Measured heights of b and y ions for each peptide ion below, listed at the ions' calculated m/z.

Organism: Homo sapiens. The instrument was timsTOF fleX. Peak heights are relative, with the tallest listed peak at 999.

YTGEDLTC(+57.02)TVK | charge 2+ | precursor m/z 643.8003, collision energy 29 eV
347.23	590	y3
507.26	666	y4
566.21	530	b5
608.31	696	y5
679.29	363	b6
721.39	969	y6
836.42	726	y7
965.46	999	y8
1022.48	726	y9
1123.53	575	y10
1140.49	696	b10

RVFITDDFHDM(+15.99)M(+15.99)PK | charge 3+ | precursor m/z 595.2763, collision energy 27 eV
395.66	505	y6^2
469.20	932	y7^2
516.33	382	b4
526.71	808	y8^2
623.80	999	b10^2
653.26	225	y5
697.31	449	b11^2
732.40	314	b6
790.32	550	y6
847.43	629	b7
994.50	404	b8
1246.59	494	b10

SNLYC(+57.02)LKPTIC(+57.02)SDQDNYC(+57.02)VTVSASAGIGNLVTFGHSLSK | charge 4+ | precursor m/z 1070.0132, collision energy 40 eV
488.27	714	y9^2
628.34	317	y6
630.34	460	y12^2
638.26	373	b5
750.91	404	y15^2
751.34	396	b6
794.43	325	y16^2
879.44	198	b7
898.40	436	b15^2
955.42	444	b16^2
973.52	769	y20^2
1023.05	412	y21^2
1036.96	389	b17^2
1103.07	999	y22^2
1166.51	214	b19^2
1190.62	278	b10
1241.62	325	y24^2
1259.67	254	y12
1464.20	159	y28^2